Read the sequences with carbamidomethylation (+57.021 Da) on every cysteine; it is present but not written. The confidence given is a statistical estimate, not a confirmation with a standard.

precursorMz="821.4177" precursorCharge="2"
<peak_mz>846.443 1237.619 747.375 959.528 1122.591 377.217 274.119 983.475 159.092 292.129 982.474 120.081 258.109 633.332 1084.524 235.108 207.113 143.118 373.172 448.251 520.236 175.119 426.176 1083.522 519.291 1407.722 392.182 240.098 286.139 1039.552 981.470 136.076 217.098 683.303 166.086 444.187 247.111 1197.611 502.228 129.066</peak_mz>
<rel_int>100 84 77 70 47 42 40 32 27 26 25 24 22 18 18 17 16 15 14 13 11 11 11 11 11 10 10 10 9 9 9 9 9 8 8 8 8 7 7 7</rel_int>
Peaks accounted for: 846.443 = y8, 1237.619 = y11, 747.375 = y7, 959.528 = y9, 1122.591 = y10, 377.217 = y3, 274.119 = b3-H2O, 292.129 = b3, 120.081 = immonium F, 633.332 = y6, 235.108 = b2, 207.113 = a2, 373.172 = int SGID, 448.251 = y4, 520.236 = b5, 175.119 = y1, 519.291 = y5, 1407.722 = y13, 392.182 = int IDY, 286.139 = int GID, 136.076 = immonium Y, 217.098 = b2-H2O, 683.303 = b6, 502.228 = b5-H2O
Peptide: FSGIDYLVNNAATTR (secure, 99%)
Modifications: none | Molecular formula: C72H112N20O24 | Calculated monoisotopic mass: 1640.8158 Da | Explained intensity: 75% | Bonds covered: 12 of 14 | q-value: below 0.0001 | Measured neutral mass: 1640.821 Da | Order taken from the database: F1-S2

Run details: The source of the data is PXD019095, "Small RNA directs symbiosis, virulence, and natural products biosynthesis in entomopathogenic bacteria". Sample origin: Photorhabdus laumondii. Digestion of the proteins employed trypsin. Measurements were performed with Q Exactive as the instrument.